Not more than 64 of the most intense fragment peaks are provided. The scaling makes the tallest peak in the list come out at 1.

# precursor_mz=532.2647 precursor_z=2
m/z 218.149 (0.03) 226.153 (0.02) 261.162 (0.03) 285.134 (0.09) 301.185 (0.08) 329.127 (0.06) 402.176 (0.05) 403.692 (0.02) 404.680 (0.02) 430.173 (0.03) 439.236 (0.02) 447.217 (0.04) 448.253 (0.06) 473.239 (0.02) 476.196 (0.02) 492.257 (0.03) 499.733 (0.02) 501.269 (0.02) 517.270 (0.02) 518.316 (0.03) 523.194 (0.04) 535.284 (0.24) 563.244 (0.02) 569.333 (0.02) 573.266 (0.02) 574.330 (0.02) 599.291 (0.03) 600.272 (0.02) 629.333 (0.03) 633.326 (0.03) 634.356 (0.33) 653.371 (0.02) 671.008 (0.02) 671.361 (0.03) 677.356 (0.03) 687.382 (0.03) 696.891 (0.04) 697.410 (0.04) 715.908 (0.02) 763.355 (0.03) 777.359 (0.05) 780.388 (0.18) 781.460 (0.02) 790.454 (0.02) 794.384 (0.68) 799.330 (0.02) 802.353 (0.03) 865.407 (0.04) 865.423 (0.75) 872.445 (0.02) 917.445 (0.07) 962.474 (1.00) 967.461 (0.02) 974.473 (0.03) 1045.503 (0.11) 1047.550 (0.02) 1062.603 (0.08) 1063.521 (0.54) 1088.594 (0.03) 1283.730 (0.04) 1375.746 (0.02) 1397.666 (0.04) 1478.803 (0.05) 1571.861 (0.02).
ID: TPAC(cam)VSFGPK
Match confidence: very strong
Formula: C47H74N12O14S; Cleavages seen: 7 of 9; Protein match: Heat shock 70 kDa protein 4 (Hspa4, Q61316); Location: 35-44; Measured neutral mass: 1062.515 Da
Fragment ions: 226.153 y2-H2O | 301.185 y3 | 329.127 internal PAC(cam) | 402.176 a4 | 430.173 b4 | 448.253 y4 | 517.270 y5-H2O | 535.284 y5 | 634.356 y6 | 777.359 y7-NH3 | 794.384 y7 | 802.353 b8-H2O | 865.423 y8 | 962.474 y9 | 1063.521 p

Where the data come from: The sample originates from Mus musculus. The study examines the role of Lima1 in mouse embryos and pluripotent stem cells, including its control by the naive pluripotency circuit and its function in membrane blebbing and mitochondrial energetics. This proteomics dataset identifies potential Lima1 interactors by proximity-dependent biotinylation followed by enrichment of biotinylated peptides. Enzyme used for proteolysis: trypsin. The mass spectrometer was timsTOF Pro. Peaks come from MaxQuant's processed lists, in which most multiply charged fragments are given as 1+.